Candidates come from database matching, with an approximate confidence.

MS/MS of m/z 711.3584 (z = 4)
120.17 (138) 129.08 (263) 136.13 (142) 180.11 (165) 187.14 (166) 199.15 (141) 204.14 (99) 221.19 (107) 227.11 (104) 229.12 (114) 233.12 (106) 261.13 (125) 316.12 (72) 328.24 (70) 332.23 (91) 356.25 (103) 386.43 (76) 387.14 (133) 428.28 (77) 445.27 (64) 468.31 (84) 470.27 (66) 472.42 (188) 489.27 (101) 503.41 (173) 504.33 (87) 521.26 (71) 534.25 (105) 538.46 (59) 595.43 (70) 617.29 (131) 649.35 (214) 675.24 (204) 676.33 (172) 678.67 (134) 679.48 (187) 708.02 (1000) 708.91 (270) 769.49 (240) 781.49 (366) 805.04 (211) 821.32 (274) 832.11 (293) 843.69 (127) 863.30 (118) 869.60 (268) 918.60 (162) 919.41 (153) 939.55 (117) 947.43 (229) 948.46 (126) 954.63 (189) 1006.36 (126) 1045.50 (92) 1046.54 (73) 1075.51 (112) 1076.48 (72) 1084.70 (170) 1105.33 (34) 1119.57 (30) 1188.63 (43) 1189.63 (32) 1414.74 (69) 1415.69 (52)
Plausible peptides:
  IM(ox)LDGEPYAVEASEFVKP(ox)GKGQAFAR (very weak, 35%)
Neutral mass: 2841.404 Da
Fragment annotation: 649.35 is y6, 947.43 is y9, 1075.51 is y10, 538.46 is y10^2, 769.49 is y14^2, 805.04 is y15^2, 869.60 is y16^2, 954.63 is y18^2, 1084.70 is y20^2, 261.13 is b2, 489.27 is b4, 675.24 is b6, 468.31 is b8^2, 1006.36 is b9, 1105.33 is b10, 229.12 is y2-NH3, 356.25 is b3-H2O, 939.55 is b17-H2O^2, 233.12 is a2, 120.17 is immonium F, 136.13 is immonium Y, 1076.48 is y10 13C

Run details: Proteins were cut into peptides with trypsin. Acquired on Orbitrap Fusion with HCD. Fragment masses are of low resolution, good to about 0.5 m/z.